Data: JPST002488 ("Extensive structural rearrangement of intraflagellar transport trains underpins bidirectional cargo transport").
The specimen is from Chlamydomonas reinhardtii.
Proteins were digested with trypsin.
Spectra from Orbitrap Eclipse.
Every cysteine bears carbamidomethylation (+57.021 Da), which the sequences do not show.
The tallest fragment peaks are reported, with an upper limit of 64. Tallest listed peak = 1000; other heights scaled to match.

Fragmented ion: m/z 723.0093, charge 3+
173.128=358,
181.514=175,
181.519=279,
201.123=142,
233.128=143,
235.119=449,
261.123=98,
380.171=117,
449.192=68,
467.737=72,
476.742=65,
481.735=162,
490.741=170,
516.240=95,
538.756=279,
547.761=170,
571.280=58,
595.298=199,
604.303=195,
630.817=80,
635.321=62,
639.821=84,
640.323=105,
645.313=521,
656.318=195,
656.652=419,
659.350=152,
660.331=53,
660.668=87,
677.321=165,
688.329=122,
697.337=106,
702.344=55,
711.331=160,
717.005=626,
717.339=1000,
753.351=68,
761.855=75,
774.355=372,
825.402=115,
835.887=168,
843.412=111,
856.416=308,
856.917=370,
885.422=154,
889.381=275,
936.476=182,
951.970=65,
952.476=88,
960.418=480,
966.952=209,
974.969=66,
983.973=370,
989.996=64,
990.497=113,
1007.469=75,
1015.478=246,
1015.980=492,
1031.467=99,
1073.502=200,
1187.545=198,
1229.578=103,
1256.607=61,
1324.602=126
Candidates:
1. HPYVAQFHNLADEPVCNR (very high)
Mods: only the fixed ones
Calculated mass: 2166.0065 Da
Intensity explained: 64%
Backbone bonds with an ion: 12 of 17
Protein's organism: Chlamydomonas reinhardtii
Order not fixed by the main ion series: A5-F7, P14-V15, C16-R18
Annotated peaks: internal PY-CO (233.128), b2 (235.119), internal PY (261.123), b3-H2O (380.171), y3 (449.192), b8-H2O++ (481.735), b8++ (490.741), b9-H2O++ (538.756), b9++ (547.761), b10-H2O++ (595.298), b10++ (604.303), b11-H2O++ (630.817), b11++ (639.821), b11++ isotope (640.323), y5 (645.313), y17+++ (677.321), b12-H2O++ (688.329), b12++ (697.337), parent-H2O+++ (717.005), parent-NH3+++ (717.339), b13++ (761.855), y6 (774.355), b7-H2O (825.402), y14++ (835.887), b7 (843.412), y15++ (885.422), y7 (889.381), y8 (960.418), y16++ (966.952), y17++ (1015.478), y17++ isotope (1015.980), y9 (1073.502), y10 (1187.545), y11 (1324.602)